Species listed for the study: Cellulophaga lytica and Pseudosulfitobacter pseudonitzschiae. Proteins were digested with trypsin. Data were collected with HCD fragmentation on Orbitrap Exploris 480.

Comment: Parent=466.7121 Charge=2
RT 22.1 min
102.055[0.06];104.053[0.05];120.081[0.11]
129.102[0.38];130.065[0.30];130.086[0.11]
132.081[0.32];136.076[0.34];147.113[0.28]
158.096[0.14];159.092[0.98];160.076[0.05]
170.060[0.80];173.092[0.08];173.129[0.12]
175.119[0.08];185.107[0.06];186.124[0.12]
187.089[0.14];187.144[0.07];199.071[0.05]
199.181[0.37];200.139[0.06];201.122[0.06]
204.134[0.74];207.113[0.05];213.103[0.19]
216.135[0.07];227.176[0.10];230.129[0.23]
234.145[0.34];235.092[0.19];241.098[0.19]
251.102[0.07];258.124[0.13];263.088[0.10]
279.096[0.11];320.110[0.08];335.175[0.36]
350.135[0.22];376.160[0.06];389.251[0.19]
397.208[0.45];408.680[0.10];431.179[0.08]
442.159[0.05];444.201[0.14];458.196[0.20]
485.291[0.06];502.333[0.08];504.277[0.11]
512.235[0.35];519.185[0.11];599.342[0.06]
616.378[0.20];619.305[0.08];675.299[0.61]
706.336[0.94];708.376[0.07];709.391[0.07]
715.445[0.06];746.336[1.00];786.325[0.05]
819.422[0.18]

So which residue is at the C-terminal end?
Lysine (K)

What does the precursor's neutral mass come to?
931.410 Da, i.e. (m/z − 1.00728) × 2.

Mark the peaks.
y1 147.113 | y2 234.145 | y3 397.208 | y4 512.235 | y5 675.299 | y6 746.336 | b2 258.124 | y1-H2O 129.102 | y1-NH3 130.086 | y2-H2O 216.135 | a2 230.129 | parent-NH3(2+) 458.196 | AYD internal 350.135 | YDY internal 442.159 | imm Y 136.076 | imm W 159.092

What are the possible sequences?
- WAYDYSK - 99%
Probable co-eluting peptide: LLSDDLTR/2 at m/z 466.76, with y1 175.119 | b2 227.176 | y3 389.251 | y4 504.277 | y5 619.305 | y6 706.336 | y7 819.422